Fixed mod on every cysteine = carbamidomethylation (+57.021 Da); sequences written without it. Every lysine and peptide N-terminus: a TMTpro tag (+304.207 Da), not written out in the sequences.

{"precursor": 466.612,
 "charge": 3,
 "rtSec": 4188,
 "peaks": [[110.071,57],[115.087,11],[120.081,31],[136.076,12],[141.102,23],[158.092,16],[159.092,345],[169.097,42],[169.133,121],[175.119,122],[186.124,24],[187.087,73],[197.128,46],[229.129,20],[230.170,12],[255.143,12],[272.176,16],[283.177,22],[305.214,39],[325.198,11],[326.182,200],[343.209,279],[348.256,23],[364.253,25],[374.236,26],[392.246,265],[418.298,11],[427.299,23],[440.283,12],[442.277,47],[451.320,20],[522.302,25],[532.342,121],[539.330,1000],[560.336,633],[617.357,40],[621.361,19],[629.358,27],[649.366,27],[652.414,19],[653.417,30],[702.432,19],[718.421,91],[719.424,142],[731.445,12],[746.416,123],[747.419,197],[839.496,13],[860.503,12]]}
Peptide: SPAWIPVPAR
Reliability: almost certain, 99%
Modifications: only the fixed ones | Chemical formula: C60[13C]7H105N15[15N]2O15 | Bonds covered: 7 of 9 | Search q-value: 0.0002
Peak identities:
ion	m/z
PA-CO internal	141.102
y1-NH3	158.092
imm. W	159.092
PA internal	169.097
PV-CO internal	169.133
y1	175.119
PV internal	197.128
y2-NH3	229.129
whole tag	305.214
y3-H2O	325.198
y3-NH3	326.182
y3	343.209
a1	364.253
b1	392.246
y4	442.277
y5-NH3	522.302
a3	532.342
y5	539.330
b3	560.336
y6	652.414
a4	718.421
b4	746.416

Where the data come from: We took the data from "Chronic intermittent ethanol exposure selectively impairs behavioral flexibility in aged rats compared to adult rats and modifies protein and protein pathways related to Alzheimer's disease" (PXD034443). The sample was obtained from Rattus norvegicus. Proteins were proteolysed with trypsin. Analysis was carried out on Q Exactive HF.